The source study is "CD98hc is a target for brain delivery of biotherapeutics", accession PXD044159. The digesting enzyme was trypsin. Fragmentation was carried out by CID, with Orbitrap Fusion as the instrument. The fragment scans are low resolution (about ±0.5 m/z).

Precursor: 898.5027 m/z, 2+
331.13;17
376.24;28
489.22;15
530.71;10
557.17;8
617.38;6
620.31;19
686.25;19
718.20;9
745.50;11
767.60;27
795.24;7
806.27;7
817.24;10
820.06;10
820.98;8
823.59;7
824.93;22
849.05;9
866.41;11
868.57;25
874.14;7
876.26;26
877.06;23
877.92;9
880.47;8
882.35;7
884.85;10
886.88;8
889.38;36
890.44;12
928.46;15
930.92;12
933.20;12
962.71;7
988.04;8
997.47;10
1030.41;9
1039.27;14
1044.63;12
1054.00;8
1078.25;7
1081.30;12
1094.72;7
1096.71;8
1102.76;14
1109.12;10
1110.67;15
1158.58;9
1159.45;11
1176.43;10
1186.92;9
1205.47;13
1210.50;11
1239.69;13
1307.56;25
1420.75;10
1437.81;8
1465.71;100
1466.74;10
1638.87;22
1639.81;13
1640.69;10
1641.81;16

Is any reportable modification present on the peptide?
Yes. Mods: a TMT 6/10/11-plex tag on the N-terminus and a TMT 6/10/11-plex tag on K11.

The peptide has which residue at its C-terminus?
Lysine, written K.

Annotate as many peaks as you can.
| m/z | ion |
|---|---|
| 376.24 | y1 |
| 489.22 | y2 |
| 620.31 | y3 |
| 868.57 | y5 |
| 997.47 | y6 |
| 1110.67 | y7 |
| 1239.69 | y8 |
| 1465.71 | y10 |
| 331.13 | b1 |
| 557.17 | b3 |
| 686.25 | b4 |
| 928.46 | b6 |
| 1176.43 | b8 |
| 1307.56 | b9 |
| 1420.75 | b10 |
| 1158.58 | b8-H2O |
| 889.38 | parent-H2O²⁺ |
| 1466.74 | y10 iso1 |

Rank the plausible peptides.
(tmt)-TPEELETFMLK(tmt), 99%

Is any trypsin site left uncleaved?
No missed cleavages.